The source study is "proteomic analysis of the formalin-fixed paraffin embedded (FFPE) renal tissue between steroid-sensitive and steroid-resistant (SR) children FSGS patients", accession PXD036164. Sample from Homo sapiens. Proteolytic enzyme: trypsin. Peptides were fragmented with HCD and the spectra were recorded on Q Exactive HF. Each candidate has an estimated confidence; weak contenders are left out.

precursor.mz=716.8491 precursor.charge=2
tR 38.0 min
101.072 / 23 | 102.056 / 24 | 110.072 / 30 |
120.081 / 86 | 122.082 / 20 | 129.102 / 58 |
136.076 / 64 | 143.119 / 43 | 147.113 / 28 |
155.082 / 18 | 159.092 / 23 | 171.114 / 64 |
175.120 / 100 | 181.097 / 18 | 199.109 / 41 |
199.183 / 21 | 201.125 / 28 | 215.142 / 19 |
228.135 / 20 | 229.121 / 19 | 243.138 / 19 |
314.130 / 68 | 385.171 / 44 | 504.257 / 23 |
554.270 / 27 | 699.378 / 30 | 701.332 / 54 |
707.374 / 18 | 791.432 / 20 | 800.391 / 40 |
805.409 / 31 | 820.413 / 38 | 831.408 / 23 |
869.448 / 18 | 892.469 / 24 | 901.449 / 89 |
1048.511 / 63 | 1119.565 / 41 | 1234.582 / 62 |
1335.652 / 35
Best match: PTDAFTVFYSER
Assignment confidence: 0.99
Theoretical neutral mass: 1431.6670 Da | Taxon: Homo sapiens | Measured neutral mass: 1431.684 Da
Peak identities:
- 175.120: y1
- 901.449: y7
- 120.081: imm(F)
- 314.130: b3
- 136.076: imm(Y)
- 171.114: a2
- 1048.511: y8
- 1234.582: y10
- 701.332: y5
- 385.171: b4
- 199.109: b2
- 1119.565: y9
- 800.391: y6
- 1335.652: y11
- 201.125: internal-TV
- 554.270: y4
- 102.056: imm(E)
- 181.097: b2-H2O